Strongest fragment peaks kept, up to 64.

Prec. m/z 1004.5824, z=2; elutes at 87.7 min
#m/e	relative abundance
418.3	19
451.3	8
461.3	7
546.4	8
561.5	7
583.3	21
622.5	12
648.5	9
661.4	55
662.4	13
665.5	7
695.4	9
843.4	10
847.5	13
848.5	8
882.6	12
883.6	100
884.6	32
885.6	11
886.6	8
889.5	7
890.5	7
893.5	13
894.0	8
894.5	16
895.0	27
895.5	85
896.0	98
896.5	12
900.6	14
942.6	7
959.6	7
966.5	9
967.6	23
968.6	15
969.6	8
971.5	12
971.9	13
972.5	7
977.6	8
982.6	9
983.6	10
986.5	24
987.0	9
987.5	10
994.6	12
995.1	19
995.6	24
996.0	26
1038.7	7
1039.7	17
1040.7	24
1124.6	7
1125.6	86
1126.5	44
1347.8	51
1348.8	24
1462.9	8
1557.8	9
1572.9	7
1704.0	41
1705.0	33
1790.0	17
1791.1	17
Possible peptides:
#1 [iTRAQ8plex]-IQDWYDK[iTRAQ8plex]K[iTRAQ8plex] | near certain, 98%
Modified residues: an iTRAQ 8-plex tag on the N-terminus, an iTRAQ 8-plex tag on K7 and an iTRAQ 8-plex tag on K8 | Elemental formula: C72[13C]21H146N21[15N]3O24 | Monoisotopic mass: 2007.1557 Da | Matched intensity: 40% | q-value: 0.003 | Order not fixed by the main ion series: Y5-D6
Interpreted peaks:
* 451.3 = y1+
* 883.6 = y2+
* 1347.8 = y5+
* 1462.9 = y6+
* 418.3 = b1+
* 546.4 = b2+
* 661.4 = b3+
* 847.5 = b4+
* 1125.6 = b6+
* 1557.8 = b7+
* 665.5 = y5-H2O++
* 1572.9 = y7-H2O+
* 982.6 = a5+
* 995.6 = parent-H2O++
* 662.4 = b3+ 13C
* 848.5 = b4+ 13C
* 884.6 = y2+ 13C
* 1126.5 = b6+ 13C
* 1348.8 = y5+ 13C

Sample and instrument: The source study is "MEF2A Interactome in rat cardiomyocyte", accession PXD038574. Source species: Rattus norvegicus. Conditions of this sample: strain: Sprague Dawley; material: primary neonatal cardiomyocytes; treatment: anti-Flag immunoprecipitation; medium: DMEM/F12 with 10% fetal bovine serum; mixed conditions: 3 Flag-MEF2A transfected and 3 non-transfected control IPs. The protease here was trypsin. Which instrument and fragmentation? Orbitrap Fusion and CID. Fragments were measured at unit resolution, so match them within 0.5 m/z.